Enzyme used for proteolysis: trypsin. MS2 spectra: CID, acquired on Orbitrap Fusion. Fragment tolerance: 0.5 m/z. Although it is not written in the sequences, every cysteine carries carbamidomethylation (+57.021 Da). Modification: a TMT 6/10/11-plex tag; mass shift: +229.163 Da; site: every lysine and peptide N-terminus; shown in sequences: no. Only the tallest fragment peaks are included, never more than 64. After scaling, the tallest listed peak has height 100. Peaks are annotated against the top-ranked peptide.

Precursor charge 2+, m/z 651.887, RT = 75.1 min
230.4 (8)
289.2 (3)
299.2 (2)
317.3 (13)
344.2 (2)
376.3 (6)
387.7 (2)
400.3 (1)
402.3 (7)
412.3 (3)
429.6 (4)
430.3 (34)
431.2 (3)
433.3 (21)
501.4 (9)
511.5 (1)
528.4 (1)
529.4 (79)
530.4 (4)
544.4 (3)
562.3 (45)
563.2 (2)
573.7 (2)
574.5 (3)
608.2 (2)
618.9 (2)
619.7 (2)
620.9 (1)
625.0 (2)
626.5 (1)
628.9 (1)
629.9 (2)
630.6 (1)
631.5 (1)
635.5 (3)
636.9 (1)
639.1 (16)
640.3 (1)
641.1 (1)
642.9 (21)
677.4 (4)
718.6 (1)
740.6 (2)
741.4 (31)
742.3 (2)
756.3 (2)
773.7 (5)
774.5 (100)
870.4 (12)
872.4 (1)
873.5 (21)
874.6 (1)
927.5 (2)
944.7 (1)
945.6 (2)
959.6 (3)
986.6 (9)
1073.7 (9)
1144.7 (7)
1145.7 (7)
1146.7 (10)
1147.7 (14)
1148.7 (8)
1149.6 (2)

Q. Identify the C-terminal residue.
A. That is lysine (K).

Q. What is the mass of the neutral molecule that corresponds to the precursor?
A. Subtract 1.00728 from the m/z and multiply the result by 2: 1301.759 Da.

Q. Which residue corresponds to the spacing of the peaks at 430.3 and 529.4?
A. That is a gap of 99.1, so it matches valine (V) (residue mass 99.1).

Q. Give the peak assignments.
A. 774.5: y5 | 529.4: b3 | 562.3: y3 | 430.3: b2 | 741.4: b5 | 642.9: parent-H2O²⁺ | 873.5: y6 | 433.3: y2 | 317.3: b1 | 870.4: b6 | 986.6: y7 | 501.4: a3 | 402.3: a2 | 376.3: y1 | 530.4: b3+i | 677.4: y4 | 289.2: a1 | 412.3: b2-H2O | 544.4: y3-H2O | 431.2: b2+i | 563.2: y3+i | 927.5: b7 | 742.3: b5+i | 626.5: b4 | 874.6: y6+i

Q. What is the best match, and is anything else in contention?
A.
1. SIVPDEGK, probability 0.99

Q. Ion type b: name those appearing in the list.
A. b1, b2, b3, b4, b5, b6 and b7.

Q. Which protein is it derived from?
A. Uncharacterized protein (PAPYR_1286, A0ABQ8UUR5), residues 33 to 40.

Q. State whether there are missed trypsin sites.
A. None.